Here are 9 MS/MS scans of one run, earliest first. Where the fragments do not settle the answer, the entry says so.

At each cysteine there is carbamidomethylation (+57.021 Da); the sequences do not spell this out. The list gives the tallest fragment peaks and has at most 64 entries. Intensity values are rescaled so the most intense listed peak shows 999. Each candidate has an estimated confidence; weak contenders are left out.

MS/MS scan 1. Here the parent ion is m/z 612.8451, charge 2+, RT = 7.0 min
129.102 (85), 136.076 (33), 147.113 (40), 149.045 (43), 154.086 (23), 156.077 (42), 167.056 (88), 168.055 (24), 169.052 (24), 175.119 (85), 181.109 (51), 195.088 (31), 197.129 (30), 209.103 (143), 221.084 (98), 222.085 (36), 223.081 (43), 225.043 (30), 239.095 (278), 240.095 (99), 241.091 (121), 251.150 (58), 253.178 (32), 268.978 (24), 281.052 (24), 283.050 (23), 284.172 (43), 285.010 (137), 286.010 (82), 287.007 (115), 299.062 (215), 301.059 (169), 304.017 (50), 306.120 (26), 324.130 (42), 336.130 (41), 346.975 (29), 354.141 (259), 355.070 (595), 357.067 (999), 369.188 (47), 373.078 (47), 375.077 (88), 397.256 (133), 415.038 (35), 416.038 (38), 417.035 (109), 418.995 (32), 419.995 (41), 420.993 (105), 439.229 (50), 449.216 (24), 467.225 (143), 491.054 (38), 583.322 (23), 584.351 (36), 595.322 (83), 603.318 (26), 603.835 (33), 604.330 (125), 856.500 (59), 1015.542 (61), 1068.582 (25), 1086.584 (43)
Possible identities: {"RPDALPGQSKR": 0.90}
Labelled peaks: 175.119: y1, 856.500: y8, 1068.582: y10, 369.188: b3, 603.835: p-H2O++, 604.330: p-NH3++

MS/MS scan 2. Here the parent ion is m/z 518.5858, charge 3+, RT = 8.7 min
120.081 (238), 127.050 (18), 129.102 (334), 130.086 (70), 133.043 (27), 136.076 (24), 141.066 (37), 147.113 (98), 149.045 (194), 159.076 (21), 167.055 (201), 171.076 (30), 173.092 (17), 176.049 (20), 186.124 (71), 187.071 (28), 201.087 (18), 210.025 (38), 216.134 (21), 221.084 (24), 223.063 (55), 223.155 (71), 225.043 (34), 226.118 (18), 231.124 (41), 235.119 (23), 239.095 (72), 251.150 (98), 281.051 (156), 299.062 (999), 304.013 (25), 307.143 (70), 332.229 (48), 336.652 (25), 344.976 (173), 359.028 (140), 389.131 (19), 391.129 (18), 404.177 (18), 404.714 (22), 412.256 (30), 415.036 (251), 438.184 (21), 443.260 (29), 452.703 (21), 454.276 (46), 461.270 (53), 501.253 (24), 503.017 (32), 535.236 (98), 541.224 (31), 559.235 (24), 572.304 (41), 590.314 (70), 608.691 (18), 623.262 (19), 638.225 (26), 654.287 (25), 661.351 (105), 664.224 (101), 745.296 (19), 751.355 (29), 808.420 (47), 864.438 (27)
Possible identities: {"HLCETLKHPMCK": 0.90}
Labelled peaks: 147.113: y1, 307.143: y2, 438.184: y3, 535.236: y4, 336.652: y5++, 251.150: b2, 129.102: y1-H2O, 130.086: y1-NH3, 623.262: b5-H2O, 864.438: b7-H2O, 501.253: b8-H2O++, 223.155: a2, 133.043: imm. C(cam)

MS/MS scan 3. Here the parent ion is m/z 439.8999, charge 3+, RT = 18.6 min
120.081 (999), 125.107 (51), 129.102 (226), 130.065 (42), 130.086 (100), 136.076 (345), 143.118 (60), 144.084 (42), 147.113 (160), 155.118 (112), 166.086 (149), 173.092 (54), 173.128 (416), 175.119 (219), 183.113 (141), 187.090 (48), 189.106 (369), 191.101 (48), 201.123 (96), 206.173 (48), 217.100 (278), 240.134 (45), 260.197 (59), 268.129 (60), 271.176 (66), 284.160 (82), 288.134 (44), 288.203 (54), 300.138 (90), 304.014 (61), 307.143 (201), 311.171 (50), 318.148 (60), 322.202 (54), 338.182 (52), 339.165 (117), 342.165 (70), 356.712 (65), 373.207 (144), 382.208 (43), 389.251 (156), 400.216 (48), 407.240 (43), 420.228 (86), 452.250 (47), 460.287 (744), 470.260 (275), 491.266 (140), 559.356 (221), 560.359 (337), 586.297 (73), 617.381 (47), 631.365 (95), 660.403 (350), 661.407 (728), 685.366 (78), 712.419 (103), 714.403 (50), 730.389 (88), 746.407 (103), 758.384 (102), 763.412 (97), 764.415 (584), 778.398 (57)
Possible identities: {"GDKVWVYPPEK": 0.90}
Labelled peaks: 147.113: y1, 373.207: y3, 470.260: y4, 400.216: b4, 586.297: b5, 685.366: b6, 129.102: y1-H2O, 130.086: y1-NH3, 452.250: y4-H2O, 382.208: b4-H2O, 136.076: imm. Y

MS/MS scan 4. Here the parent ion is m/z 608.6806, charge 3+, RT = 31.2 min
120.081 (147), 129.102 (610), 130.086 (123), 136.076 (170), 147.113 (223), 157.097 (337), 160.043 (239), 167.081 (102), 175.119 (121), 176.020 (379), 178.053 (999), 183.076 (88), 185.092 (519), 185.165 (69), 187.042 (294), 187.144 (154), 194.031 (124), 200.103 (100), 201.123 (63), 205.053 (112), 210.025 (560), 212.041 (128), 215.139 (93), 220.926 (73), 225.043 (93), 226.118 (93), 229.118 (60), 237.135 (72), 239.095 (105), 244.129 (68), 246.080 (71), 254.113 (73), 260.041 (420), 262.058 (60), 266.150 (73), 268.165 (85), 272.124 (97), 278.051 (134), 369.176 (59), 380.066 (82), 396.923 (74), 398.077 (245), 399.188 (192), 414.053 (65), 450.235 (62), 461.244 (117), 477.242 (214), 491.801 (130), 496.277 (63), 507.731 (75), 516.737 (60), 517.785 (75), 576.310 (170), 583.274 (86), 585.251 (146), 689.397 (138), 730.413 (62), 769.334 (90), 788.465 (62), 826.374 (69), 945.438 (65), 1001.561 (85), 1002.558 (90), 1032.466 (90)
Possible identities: no confident match

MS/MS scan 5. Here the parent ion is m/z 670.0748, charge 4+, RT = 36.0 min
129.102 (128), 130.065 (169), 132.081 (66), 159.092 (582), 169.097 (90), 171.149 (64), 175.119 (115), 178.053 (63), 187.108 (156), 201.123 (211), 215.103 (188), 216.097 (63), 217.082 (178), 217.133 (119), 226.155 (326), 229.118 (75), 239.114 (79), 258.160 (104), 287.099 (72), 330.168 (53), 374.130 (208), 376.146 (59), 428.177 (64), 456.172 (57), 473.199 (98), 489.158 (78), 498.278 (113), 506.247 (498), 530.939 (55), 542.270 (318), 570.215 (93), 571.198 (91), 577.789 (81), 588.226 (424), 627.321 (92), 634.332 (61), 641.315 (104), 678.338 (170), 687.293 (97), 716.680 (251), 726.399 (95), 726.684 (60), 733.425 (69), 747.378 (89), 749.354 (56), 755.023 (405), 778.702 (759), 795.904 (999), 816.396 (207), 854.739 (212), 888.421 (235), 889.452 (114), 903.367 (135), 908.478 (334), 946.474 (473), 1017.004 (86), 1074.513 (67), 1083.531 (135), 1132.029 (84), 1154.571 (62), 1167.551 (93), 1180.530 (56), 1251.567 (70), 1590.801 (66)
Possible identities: unidentified

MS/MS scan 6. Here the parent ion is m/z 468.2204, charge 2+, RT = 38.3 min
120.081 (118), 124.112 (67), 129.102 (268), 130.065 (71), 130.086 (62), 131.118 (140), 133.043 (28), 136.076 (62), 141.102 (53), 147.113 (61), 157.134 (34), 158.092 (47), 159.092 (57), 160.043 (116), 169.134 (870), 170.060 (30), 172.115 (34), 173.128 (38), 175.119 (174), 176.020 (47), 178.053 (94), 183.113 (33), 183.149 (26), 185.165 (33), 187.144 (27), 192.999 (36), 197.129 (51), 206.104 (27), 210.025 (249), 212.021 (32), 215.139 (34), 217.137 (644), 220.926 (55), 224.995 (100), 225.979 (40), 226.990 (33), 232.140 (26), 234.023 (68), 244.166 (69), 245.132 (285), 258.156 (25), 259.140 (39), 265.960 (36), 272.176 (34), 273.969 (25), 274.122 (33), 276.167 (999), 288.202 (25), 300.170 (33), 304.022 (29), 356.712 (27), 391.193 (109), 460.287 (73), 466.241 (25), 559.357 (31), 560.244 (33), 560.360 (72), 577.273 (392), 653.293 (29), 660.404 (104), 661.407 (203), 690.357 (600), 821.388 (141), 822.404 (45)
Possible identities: unassigned

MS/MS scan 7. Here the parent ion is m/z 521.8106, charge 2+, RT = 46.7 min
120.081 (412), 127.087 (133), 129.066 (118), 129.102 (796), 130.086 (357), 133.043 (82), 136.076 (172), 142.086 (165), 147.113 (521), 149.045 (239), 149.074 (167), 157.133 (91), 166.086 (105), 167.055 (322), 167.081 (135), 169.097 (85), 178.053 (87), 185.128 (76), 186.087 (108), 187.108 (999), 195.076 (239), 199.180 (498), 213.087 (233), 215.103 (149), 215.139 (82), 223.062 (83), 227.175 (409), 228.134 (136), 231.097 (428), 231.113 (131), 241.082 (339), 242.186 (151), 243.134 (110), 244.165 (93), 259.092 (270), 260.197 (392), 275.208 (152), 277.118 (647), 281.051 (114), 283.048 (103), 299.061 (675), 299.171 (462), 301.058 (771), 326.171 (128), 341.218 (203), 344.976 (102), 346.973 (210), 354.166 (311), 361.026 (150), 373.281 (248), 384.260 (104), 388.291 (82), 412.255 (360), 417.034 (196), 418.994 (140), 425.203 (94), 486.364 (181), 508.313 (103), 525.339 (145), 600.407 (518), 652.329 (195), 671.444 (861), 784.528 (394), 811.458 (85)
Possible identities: {"EELANLLIK": 0.99}
Labelled peaks: 147.113: y1, 260.197: y2, 373.281: y3, 486.364: y4, 600.407: y5, 671.444: y6, 784.528: y7, 259.092: b2, 129.102: y1-H2O, 130.086: y1-NH3, 242.186: y2-H2O, 241.082: b2-H2O, 354.166: b3-H2O, 425.203: b4-H2O, 652.329: b6-H2O, 231.097: a2, 299.171: internal LAN, 341.218: internal NLL, 412.255: internal LANL

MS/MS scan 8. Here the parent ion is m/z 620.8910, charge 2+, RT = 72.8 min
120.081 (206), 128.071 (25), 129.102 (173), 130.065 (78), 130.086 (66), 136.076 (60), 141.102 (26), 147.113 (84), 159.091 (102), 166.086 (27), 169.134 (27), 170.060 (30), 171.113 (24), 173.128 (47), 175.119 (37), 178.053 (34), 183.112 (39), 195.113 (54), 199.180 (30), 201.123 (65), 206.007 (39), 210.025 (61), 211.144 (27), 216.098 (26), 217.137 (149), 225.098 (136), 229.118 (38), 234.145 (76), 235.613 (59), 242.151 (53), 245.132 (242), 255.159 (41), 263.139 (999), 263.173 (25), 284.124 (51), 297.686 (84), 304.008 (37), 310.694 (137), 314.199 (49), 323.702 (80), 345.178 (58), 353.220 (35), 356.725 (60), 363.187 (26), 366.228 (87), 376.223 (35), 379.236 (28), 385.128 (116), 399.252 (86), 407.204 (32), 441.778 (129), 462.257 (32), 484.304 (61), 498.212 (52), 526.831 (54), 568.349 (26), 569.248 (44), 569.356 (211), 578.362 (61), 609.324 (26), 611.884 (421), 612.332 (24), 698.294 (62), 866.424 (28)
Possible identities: no confident match

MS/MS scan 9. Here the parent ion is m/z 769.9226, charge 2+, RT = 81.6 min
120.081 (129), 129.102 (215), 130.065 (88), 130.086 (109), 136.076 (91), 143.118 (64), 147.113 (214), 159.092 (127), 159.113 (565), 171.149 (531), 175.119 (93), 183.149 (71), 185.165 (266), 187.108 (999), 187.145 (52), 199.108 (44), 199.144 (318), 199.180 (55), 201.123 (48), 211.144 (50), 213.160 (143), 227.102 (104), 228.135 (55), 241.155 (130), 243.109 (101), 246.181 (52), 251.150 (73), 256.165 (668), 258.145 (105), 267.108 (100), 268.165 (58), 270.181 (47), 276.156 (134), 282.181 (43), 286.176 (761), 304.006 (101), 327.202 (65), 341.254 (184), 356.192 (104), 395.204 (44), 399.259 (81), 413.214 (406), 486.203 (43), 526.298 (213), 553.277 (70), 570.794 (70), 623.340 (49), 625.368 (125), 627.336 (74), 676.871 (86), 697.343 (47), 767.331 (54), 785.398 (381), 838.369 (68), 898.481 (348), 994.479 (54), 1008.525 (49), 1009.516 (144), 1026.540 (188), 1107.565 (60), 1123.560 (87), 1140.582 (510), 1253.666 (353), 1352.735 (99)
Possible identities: unidentified

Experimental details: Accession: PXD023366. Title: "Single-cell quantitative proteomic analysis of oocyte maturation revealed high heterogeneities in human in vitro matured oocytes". Biological source: Homo sapiens. Single-cell label-free proteomics compared human oocytes at the germinal vesicle (immature) stage with metaphase II oocytes matured in vitro or in vivo, to describe protein changes during maturation and heterogeneity of in vitro matured oocytes. Several oocytes were often taken from the same donor. Experimental condition: material: oocyte (single cell); time: metaphase II; treatment: in vivo maturation. Protein cleavage by trypsin. For these measurements the instrument was Q Exactive HF and fragmentation was done by HCD.